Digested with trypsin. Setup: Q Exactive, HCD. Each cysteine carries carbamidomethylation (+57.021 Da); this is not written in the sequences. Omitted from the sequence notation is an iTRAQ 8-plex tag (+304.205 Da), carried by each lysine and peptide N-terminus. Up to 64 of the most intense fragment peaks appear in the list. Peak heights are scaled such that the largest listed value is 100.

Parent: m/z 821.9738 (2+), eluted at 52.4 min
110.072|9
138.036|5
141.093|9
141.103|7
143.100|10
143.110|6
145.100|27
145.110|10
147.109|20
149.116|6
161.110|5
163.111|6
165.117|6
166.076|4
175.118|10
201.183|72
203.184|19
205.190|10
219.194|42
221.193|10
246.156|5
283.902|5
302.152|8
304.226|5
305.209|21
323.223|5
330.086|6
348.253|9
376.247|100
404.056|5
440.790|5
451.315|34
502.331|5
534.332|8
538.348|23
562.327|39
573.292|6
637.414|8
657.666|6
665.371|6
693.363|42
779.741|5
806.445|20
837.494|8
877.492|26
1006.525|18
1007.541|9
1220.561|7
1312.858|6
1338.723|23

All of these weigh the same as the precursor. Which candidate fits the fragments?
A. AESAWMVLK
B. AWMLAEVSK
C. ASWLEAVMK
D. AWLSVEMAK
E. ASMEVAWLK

Option B, AWMLAEVSK. b and y ions with a match: 2 for A, 10 for B, 2 for C, 3 for D and 2 for E.

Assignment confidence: 99%
Peak labels: 376.247 (b1) | 693.363 (b3) | 562.327 (b2) | 451.315 (y1) | 877.492 (b5) | 538.348 (y2) | 305.209 (whole tag) | 806.445 (b4) | 1006.525 (b6) | 348.253 (a1) | 534.332 (a2) | 637.414 (y3) | 837.494 (y5) | 665.371 (a3)